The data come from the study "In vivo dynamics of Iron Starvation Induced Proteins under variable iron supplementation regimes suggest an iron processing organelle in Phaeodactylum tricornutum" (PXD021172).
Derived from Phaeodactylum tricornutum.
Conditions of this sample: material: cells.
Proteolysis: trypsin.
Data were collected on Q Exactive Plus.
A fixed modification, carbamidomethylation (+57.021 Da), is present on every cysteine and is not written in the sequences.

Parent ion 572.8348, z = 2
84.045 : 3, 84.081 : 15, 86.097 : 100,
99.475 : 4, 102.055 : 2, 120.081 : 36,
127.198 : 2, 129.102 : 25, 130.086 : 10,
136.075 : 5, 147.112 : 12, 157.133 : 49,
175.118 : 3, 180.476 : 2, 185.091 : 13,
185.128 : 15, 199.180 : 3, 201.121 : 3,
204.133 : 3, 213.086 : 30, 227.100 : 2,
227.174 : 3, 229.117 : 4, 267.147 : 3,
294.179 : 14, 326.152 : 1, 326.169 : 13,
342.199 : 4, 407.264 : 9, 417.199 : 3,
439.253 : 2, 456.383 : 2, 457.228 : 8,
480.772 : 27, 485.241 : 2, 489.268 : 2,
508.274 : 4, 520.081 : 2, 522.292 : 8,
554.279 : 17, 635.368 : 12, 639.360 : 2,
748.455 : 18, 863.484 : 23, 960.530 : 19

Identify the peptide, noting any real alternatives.
ALPDLLDLFK
Confidence: very high, 99%

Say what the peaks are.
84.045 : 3 ?, 84.081 : 15 immonium K-NH3, 86.097 : 100 immonium L/I,
99.475 : 4 ?, 102.055 : 2 ?, 120.081 : 36 immonium F,
127.198 : 2 ?, 129.102 : 25 y1-H2O, 130.086 : 10 y1-NH3,
136.075 : 5 ?, 147.112 : 12 y1, 157.133 : 49 a2,
175.118 : 3 ?, 180.476 : 2 ?, 185.091 : 13 internal-PD-CO,
185.128 : 15 b2, 199.180 : 3 internal-LL-CO, 201.121 : 3 internal-DL-CO,
204.133 : 3 ?, 213.086 : 30 internal-PD, 227.100 : 2 ?,
227.174 : 3 internal-LL, 229.117 : 4 internal-DL, 267.147 : 3 ?,
294.179 : 14 y2, 326.152 : 1 ?, 326.169 : 13 internal-LPD,
342.199 : 4 internal-DLL, 407.264 : 9 y3, 417.199 : 3 ?,
439.253 : 2 internal-LPDL, 456.383 : 2 ?, 457.228 : 8 internal-DLLD,
480.772 : 27 y8(2+), 485.241 : 2 ?, 489.268 : 2 internal-LDLF,
508.274 : 4 ?, 520.081 : 2 ?, 522.292 : 8 y4,
554.279 : 17 internal-PDLLD, 635.368 : 12 y5, 639.360 : 2 ?,
748.455 : 18 y6, 863.484 : 23 y7, 960.530 : 19 y8

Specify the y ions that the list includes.
y1, y2, y3, y4, y5, y6, y7 and y8.

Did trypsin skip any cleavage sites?
Missed sites: 0.